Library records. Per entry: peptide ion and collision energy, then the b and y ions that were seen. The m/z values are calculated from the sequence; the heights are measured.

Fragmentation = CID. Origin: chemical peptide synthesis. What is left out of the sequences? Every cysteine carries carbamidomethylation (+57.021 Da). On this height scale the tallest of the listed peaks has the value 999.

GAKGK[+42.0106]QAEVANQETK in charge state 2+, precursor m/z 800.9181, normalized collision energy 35
248.160 70 y2
257.161 20 b3
314.182 60 b4
377.203 60 y3
456.251 20 b9++
484.288 310 b5
505.262 70 y4
548.791 20 b11++
612.346 260 b6
612.820 60 b12++
619.305 280 y5
672.841 70 y12++
677.341 30 b13++
683.383 220 b7
690.342 659 y6
727.865 110 b14++
736.889 999 y13++
772.407 60 y14++
789.410 440 y7
812.426 150 b8
911.495 370 b9
918.453 340 y8
982.532 240 b10
989.490 679 y9
1096.575 150 b11
1117.548 390 y10
1224.633 120 b12
1287.654 150 y11
1344.675 619 y12
1353.676 310 b13
1454.723 40 b14
1472.770 20 y13

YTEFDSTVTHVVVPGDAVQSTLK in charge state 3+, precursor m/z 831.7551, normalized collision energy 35
265.118 10 b2
394.161 20 b3
448.277 30 y4
508.275 999 y10++
541.229 10 b4
557.809 120 y11++
576.335 40 y5
591.259 40 b10++
640.793 180 b11++
656.256 30 b5
675.404 60 y6
690.328 390 b12++
725.407 80 y14++
739.862 569 b13++
746.441 50 y7
775.930 30 y15++
788.388 60 b14++
816.899 30 b15++
861.468 50 y8
874.412 20 b16++
875.989 10 y17++
909.931 50 b17++
918.489 110 y9
919.505 110 y18++
959.465 40 b18++
977.018 90 y19++
1015.542 999 y10
1023.494 30 b19++
1050.552 140 y20++
1114.610 320 y11
1117.534 20 b21++
1181.511 20 b10
1213.679 30 y12
1280.579 30 b11
1379.648 130 b12
1478.716 350 b13

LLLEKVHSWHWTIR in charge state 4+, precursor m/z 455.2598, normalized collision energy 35
227.175 40 b2
389.251 10 y3
493.593 60 y11+++
531.288 999 y12+++
568.983 180 y13+++
575.330 10 y4
622.351 20 b10++
675.365 20 y10++

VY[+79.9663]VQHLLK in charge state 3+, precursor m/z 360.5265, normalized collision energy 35
130.602 50 y2++
147.113 70 y1
255.674 50 y4++
260.197 80 y2
319.703 10 y5++
343.105 150 b2
354.149 20 b5++
369.237 200 y6++
373.281 140 y3
410.691 230 b6++
442.174 30 b3
467.233 40 b7++
490.752 999 y7++
510.340 90 y4
570.232 60 b4
638.398 40 y5
707.291 60 b5
820.375 30 b6

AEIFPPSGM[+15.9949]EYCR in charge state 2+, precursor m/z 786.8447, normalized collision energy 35
314.171 70 b3
416.160 20 y6++
461.239 100 b4
498.213 20 y3
508.202 20 y8++
556.729 999 y9++
558.292 30 b5
627.255 20 y4
630.263 230 y10++
655.345 20 b6
686.805 60 y11++
742.377 60 b7
751.326 40 y12++
831.312 30 y6
918.344 10 y7
946.434 10 b9
1015.397 70 y8
1112.450 589 y9
1259.518 40 y10

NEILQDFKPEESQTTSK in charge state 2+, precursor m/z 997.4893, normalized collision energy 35
335.193 30 y3
357.177 300 b3
436.240 50 y4
470.261 180 b4
564.299 40 y5
598.320 70 b5
641.320 20 y11++
651.331 220 y6
672.328 20 b11++
713.346 250 b6
715.844 20 b12++
762.862 70 y13++
780.373 180 y7
819.404 300 y14++
830.397 20 b14++
860.415 210 b7
875.947 440 y15++
909.416 40 y8
940.468 80 y16++
988.510 719 b8
1006.469 999 y9
1134.564 400 y10
1214.605 70 b10
1281.632 769 y11
1343.648 170 b11
1396.659 380 y12
1430.680 40 b12
1524.718 160 y13
1558.738 50 b13
1637.802 140 y14
1659.786 50 b14
1750.886 20 y15
1760.834 30 b15
1847.866 20 b16

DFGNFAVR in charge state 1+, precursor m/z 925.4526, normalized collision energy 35
345.224 10 y3
492.293 20 y4
581.235 20 b5
652.273 20 b6
663.357 20 y6
810.426 999 y7

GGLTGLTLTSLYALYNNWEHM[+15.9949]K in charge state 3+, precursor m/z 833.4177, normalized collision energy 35
329.182 60 b4
386.203 30 b5
499.287 70 b6
569.243 20 y8++
600.335 60 b7
625.785 10 y9++
661.303 20 y10++
713.419 60 b8
742.835 70 y11++
746.329 20 y5
799.377 30 y12++
814.467 50 b9
842.893 40 y13++
893.417 460 y14++
901.499 10 b10
949.959 440 y15++
1000.483 999 y16++
1014.583 10 b11
1057.025 320 y17++
1085.536 819 y18++
1136.059 450 y19++
1137.478 230 y8
1177.646 10 b12

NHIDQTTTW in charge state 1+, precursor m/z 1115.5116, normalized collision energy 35
365.193 240 b3
480.220 300 b4
608.279 440 b5
636.299 50 y5
709.326 519 b6
751.326 40 y6
810.374 430 b7
864.410 80 y7
911.422 999 b8
1001.469 250 y8

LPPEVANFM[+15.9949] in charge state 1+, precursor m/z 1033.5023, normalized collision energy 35
313.122 60 y2
427.165 20 y3
437.239 50 b4
498.202 90 y4
536.308 390 b5
597.270 160 y5
607.345 430 b6
721.388 430 b7
726.313 20 y6
823.365 789 y7
868.456 999 b8
920.418 500 y8

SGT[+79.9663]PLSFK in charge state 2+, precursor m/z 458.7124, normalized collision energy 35
145.061 60 b2
147.113 40 y1
247.652 10 y4++
294.181 110 y2
296.179 50 y5++
326.075 999 b3
381.213 270 y3
386.686 50 y6++
415.196 220 y7++
423.128 90 b4
494.297 40 y4
536.212 60 b5
591.350 979 y5
623.244 30 b6
770.312 30 b7
772.364 90 y6
829.386 20 y7

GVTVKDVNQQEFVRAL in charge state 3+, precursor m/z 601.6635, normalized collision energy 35
203.139 41 y2
229.658 41 y4++
243.158 51 b5++
258.145 71 b3
300.671 10 b6++
303.192 41 y5++
357.213 194 b4
359.240 438 y3
367.713 61 y6++
407.227 20 b8++
431.743 163 y7++
458.309 398 y4
471.256 489 b9++
485.308 143 b5
495.772 153 y8++
535.285 999 b10++
552.793 316 y9++
605.377 102 y5
659.841 133 y11++
673.341 408 b12++
699.404 184 b7
722.875 438 b13++
723.889 387 y12++
734.420 591 y6
773.423 245 y13++
800.926 560 b14++
813.446 153 b8
823.947 775 y14++
836.444 500 b15++
862.478 153 y7
873.481 41 y15++
941.505 122 b9
990.537 31 y8
1069.564 51 b10
1198.606 10 b11